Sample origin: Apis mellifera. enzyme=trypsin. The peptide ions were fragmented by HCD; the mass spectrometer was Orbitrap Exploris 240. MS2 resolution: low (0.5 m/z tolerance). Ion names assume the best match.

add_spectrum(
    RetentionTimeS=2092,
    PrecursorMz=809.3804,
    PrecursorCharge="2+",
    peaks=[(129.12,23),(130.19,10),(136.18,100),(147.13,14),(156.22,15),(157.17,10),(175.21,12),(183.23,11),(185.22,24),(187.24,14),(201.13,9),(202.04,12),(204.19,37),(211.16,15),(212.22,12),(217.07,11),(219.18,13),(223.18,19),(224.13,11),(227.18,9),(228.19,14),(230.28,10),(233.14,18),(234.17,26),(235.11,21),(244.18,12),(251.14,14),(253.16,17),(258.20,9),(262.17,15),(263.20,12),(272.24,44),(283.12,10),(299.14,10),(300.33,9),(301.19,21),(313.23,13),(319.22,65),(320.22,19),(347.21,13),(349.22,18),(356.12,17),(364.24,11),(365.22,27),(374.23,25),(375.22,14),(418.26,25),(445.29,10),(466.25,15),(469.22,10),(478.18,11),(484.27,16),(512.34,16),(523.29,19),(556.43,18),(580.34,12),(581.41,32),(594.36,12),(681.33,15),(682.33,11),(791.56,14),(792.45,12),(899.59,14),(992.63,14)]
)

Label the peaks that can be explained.
147.13,y1 +K
204.19,y2 +G
319.22,y3 +D
466.25,y4 +F
523.29,y5 +G
594.36,y6 +A
681.33,y7 +S
899.59,y9 +FA
251.14,b2 +YS
129.12,y1-H2O
301.19,y3-H2O
233.14,b2-H2O
223.18,a2

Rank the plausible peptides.
YSPSGNLFASAGFDGK [0.99]

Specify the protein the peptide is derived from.
Actin-interacting protein 1 (412495, A0A7M7RAR1), residues 197 to 212.

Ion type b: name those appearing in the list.
b2.

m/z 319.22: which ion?
At m/z 319.22: y3, corresponding to the last 3 residues (DGK), charge 1+.